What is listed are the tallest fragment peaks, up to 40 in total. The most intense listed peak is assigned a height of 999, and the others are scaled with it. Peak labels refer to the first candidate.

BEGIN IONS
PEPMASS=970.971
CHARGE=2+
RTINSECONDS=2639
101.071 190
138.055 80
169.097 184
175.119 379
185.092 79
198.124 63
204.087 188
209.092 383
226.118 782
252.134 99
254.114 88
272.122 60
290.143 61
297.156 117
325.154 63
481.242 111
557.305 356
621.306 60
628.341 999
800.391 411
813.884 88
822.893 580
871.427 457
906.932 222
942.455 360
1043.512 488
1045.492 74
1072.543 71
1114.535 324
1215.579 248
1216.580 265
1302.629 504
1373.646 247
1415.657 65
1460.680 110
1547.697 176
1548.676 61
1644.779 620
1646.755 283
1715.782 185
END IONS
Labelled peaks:
m/z 175.119: y1
m/z 290.143: y2
m/z 557.305: y5
m/z 628.341: y6
m/z 800.391: y8
m/z 871.427: y9
m/z 942.455: y10
m/z 1043.512: y11
m/z 1114.535: y12
m/z 1215.579: y13
m/z 1302.629: y14
m/z 1373.646: y15
m/z 1460.680: y16
m/z 1644.779: y18
m/z 822.893: y18^2
m/z 906.932: y20^2
m/z 226.118: b2
m/z 297.156: b3
m/z 481.242: b5
m/z 813.884: y18-H2O^2
m/z 621.306: b7-H2O
m/z 101.071: a1
m/z 198.124: a2
m/z 169.097: int(PA)
m/z 185.092: int(PS)
m/z 254.114: int(PSS-H2O)
m/z 272.122: int(PSS)
m/z 1216.580: y13 M+1
Hits: {"(+57.02)-APAPSSASTATAAGDAPAVDR": 0.85}
Backbone bonds with an ion: 16 of 20
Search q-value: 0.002
Residues whose order the peaks leave open: P4-S5, G14-D15, P17-V19

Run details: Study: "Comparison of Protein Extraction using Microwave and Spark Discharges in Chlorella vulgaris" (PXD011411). The analysed material came from Chlorella vulgaris. Recorded for this sample: material: whole cells; treatment: spark discharge; extract: pellet; time: directly processed. Proteolysis was carried out with trypsin. Data were collected with HCD fragmentation on Q Exactive.